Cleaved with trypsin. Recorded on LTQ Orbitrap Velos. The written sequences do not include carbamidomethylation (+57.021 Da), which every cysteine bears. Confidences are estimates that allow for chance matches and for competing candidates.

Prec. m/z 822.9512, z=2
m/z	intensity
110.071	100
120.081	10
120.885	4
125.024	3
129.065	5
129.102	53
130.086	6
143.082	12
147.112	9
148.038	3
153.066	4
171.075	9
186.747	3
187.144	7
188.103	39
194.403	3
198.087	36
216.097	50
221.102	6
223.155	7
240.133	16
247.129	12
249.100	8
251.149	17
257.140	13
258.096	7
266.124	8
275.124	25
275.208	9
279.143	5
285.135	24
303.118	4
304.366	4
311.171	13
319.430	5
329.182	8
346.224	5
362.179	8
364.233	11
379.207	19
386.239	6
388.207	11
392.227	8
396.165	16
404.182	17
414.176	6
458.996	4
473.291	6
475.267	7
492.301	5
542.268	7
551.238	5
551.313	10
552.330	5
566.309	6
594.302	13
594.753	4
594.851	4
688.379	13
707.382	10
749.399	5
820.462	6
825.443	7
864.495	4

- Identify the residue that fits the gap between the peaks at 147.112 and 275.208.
  The match is lysine (K): gap 128.096, residue mass 128.095.

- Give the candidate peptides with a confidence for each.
  NTIQHLIHHFEKK (prob. 0.99)

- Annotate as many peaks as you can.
  110.071  H immonium
129.102  y1-18
216.097  b2
188.103  a2
198.087  b2-18
275.124  internal HH
285.135  internal HF
379.207  internal IQH
251.149  internal HL
396.165  internal HFE-18
311.171  b3-18
594.302  b5
257.140  internal HF-28
688.379  y5
247.129  internal HH-28
364.233  internal HLI
388.207  internal IHH
551.313  y4
120.081  F immonium
707.382  b6
275.208  y2
147.112  y1
266.124  internal QH
329.182  b3
542.268  internal HFEK
825.443  y6
223.155  internal HL-28
386.239  y3-18
130.086  y1-17
414.176  internal HFE
820.462  b7
551.238  internal HHFE

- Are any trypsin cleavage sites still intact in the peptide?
  Missed cleavage count: 1; located after K12.

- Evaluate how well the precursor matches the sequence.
  The deviation from the calculated m/z of 822.9521 is -1.1 ppm.

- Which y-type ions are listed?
  y1, y2, y4, y5 and y6.